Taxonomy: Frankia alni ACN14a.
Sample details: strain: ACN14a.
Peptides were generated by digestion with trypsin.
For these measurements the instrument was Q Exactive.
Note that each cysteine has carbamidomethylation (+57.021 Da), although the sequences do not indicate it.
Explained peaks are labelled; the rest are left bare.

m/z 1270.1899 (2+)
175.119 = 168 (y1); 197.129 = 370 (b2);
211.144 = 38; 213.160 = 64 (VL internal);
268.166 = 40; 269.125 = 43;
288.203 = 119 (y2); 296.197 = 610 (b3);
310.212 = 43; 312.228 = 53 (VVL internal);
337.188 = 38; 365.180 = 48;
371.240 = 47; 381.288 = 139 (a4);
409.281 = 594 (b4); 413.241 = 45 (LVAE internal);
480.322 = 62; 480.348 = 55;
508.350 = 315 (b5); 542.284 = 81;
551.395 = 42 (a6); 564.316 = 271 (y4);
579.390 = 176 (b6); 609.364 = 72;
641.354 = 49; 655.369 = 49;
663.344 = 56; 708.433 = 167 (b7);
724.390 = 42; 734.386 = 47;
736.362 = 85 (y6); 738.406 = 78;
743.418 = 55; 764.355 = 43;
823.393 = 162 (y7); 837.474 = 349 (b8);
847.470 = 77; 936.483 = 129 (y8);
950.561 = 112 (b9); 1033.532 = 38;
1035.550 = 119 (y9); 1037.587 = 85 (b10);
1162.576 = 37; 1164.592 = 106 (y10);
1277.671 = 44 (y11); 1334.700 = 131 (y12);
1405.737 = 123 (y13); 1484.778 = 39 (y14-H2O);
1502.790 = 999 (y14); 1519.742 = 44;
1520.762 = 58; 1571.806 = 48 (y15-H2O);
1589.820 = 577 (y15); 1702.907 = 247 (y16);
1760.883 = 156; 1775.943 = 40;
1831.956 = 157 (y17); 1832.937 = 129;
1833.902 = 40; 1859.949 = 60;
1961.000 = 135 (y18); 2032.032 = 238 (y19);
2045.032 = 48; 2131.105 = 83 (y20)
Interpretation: PVVLVAEELSPAGLEVLSGDFELR
ID confidence: 99%
Molecular formula: C115H187N27O37 | Bonds covered: 20 of 23 | Source protein: D-3-phosphoglycerate dehydrogenase (serA, Q0RDI9) | Precursor neutral mass: 2538.365 Da | Stretches of unproven order: P1-V2, G19-D20, F21-E22